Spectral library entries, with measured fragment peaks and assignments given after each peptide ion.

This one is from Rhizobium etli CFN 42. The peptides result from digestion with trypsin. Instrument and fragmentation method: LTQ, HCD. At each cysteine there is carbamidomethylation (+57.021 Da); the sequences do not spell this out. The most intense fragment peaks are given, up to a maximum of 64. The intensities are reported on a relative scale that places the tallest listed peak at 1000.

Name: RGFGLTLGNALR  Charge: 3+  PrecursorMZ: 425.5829
[530.303, 1000] <y5>
[175.119, 651] <y1>
[632.352, 425] <b6>
[178.259, 385]
[418.220, 367] <b4>
[614.341, 355] <b6-H2O>
[120.081, 283] <F immonium>
[129.110, 281]
[503.310, 273]
[643.387, 253] <y6>
[178.269, 244]
[288.203, 213] <y2>
[295.140, 211]
[473.284, 204] <y4>
[313.151, 190]
[604.357, 185] <a6>
[110.072, 165]
[482.255, 156]
[136.076, 152]
[417.246, 151]
[472.325, 151]
[350.219, 143]
[736.383, 138]
[187.144, 134] <int. LT-CO>
[117.074, 133]
[157.134, 130] <int. AL-CO>
[266.078, 127]
[359.241, 125] <y3>
[143.118, 124] <int. GL-CO>
[197.129, 120] <int. LT-H2O>
[824.389, 118]
[629.323, 113]
[407.205, 112]
[155.082, 110]
[271.149, 109]
[228.106, 107]
[588.321, 104]
[408.226, 101]
[252.097, 98]
[171.113, 87] <int. GL>
[158.093, 85] <y1-NH3>
[513.279, 85] <y5-NH3>
[383.204, 83]
[169.134, 82]
[271.176, 81] <y2-NH3>
[185.165, 77]
[212.103, 76]
[326.156, 76]
[560.397, 75]
[215.140, 70] <int. LT>
[398.240, 69]
[307.675, 66] <b6-H2O++>
[185.128, 65] <int. AL>
[201.124, 64]
[744.436, 64] <y7>
[238.083, 64]
[389.109, 62]
[923.457, 62]
[456.258, 60] <y4-NH3>
[408.189, 60]
[636.349, 59]
[311.172, 59]
[226.083, 54]
[361.115, 54]
Confidence: 99%

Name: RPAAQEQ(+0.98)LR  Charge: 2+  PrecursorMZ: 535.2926
[782.381, 1000] <b7>
[526.782, 981] <prec-NH3++>
[288.204, 926] <y2>
[175.119, 690] <y1>
[913.476, 689] <y8>
[110.072, 671]
[178.265, 625]
[719.385, 601]
[499.182, 595]
[129.111, 526]
[526.289, 503] <prec-H2O++>
[505.768, 361]
[622.332, 344]
[157.109, 323] <y1-H2O>
[512.692, 313]
[514.188, 306]
[253.094, 282]
[505.183, 262]
[503.686, 255]
[429.212, 223]
[1010.532, 222]
[490.176, 206]
[372.142, 184]
[895.470, 180] <b8>
[653.338, 179] <b6>
[867.294, 166]
[360.196, 160]
[457.241, 157] <y8++>
[158.093, 153] <y1-NH3>
[720.360, 137]
[471.310, 134]
[517.263, 131]
[754.386, 118] <a7>
[417.247, 117] <y3>
[484.177, 113]
[765.357, 112] <b7-NH3>
[897.305, 106]
[867.470, 105] <a8>
[816.425, 103] <y7>
[388.232, 103]
[112.087, 102] <R-NH3 immonium>
[498.186, 92]
[272.136, 91]
[810.291, 90]
[470.167, 89]
[333.188, 85]
[912.489, 82]
[741.400, 82]
[628.316, 80]
[477.188, 80]
[500.258, 79]
[468.181, 78]
[505.276, 78]
[849.284, 76]
[271.177, 72] <y2-NH3>
[352.200, 71]
[600.902, 63]
[497.686, 46]
[157.097, 46]
[120.081, 46]
[896.460, 44]
[489.181, 43]
[594.567, 43]
[824.252, 43]
Confidence: 99%